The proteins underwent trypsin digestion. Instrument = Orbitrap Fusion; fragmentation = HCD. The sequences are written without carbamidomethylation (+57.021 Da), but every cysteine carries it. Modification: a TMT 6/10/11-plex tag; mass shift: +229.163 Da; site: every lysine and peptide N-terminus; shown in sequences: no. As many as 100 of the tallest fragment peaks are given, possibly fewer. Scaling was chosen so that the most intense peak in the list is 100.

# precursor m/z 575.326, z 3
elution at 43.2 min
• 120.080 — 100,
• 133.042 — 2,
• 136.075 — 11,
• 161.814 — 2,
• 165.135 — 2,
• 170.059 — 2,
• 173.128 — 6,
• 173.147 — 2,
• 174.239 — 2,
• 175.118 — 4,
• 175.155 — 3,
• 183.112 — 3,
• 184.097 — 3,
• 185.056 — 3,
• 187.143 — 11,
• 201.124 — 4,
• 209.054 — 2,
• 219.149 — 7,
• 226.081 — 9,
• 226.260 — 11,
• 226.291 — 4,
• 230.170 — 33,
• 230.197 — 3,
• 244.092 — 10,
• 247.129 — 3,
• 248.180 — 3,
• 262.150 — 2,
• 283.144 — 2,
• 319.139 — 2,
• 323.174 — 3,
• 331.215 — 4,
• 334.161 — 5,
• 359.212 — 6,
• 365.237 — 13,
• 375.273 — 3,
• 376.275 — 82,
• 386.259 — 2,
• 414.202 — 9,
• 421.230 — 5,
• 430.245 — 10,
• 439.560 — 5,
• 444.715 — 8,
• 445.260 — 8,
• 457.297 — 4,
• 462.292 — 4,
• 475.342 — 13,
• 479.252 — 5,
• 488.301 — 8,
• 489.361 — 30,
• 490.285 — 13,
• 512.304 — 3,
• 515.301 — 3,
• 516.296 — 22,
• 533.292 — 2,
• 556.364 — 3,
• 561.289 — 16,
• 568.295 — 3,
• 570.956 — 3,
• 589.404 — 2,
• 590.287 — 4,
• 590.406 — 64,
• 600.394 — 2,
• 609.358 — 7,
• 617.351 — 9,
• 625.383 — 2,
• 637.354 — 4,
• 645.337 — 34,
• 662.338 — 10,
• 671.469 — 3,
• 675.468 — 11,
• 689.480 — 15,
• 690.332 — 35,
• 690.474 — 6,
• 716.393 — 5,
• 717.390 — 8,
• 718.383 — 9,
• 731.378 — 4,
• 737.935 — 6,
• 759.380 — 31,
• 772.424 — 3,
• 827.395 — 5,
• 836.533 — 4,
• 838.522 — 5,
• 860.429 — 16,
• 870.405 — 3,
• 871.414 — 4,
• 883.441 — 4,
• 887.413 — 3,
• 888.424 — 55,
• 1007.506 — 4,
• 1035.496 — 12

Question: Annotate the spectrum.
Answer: 376.275 is y1 +K, 489.361 is y2 +I, 590.406 is y3 +T, 689.480 is y4 +V, 836.533 is y5 +F, 331.215 is b1 +T, 445.260 is b2 +N, 516.296 is b3 +A, 645.337 is b4 +E, 759.380 is b5 +N, 888.424 is b6 +E, 1035.496 is b7 +F, 671.469 is y4-18, 870.405 is b6-18, 488.301 is a3, 860.429 is a6, 173.128 is int(VT-28), 183.112 is int(VT-18), 201.124 is int(VT), 226.081 is int(EN-18), 244.092 is int(EN), 120.080 is imm F, 230.170 is whole tag

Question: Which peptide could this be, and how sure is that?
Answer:
#1 TNAENEFVTIK, probability 0.99